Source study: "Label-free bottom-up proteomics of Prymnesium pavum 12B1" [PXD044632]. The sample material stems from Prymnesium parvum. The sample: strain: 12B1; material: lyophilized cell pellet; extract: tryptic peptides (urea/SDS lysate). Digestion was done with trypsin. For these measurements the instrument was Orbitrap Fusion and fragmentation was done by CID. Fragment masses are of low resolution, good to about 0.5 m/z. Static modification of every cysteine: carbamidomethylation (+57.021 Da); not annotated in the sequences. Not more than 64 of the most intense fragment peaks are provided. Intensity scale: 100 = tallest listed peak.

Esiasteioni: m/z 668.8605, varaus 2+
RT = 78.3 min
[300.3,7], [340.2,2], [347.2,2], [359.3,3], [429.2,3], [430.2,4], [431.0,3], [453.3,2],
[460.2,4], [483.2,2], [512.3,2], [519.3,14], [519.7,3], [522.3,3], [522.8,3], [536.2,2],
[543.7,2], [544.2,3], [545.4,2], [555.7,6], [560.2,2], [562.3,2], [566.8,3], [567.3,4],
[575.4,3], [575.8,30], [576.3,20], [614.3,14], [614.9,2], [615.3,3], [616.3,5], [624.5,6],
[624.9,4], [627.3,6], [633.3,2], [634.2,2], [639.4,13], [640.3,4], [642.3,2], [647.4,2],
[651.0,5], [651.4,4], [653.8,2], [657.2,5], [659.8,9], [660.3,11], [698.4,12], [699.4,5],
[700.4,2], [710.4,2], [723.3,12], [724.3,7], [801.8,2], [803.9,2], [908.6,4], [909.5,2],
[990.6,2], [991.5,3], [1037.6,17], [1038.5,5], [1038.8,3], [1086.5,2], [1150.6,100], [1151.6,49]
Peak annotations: 300.3 (y_3+) | 429.2 (y_4+) | 512.3 (b_4+) | 519.3 (b_9++) | 575.8 (b_10++) | 627.3 (b_5+) | 639.4 (y_6+) | 640.3 (y_6+ 13C) | 659.8 (p-H2O++) | 698.4 (b_6+) | 699.4 (b_6+ 13C) | 908.6 (b_8+) | 909.5 (b_8+ 13C) | 1037.6 (b_9+) | 1038.5 (b_9+ 13C) | 1150.6 (b_10+) | 1151.6 (b_10+ 13C)
Best hit: RQNIDAPIELPA
Confidence: 99%
Modifications: none
Formula: C58H97N17O19
Calculated monoisotopic mass: 1335.7147 Da
Mass error: -6.1 ppm
Explained intensity: 60%
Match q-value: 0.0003
Measured neutral mass: 1335.706 Da
Order taken from the database: R1-I4, P7-I8, P11-A12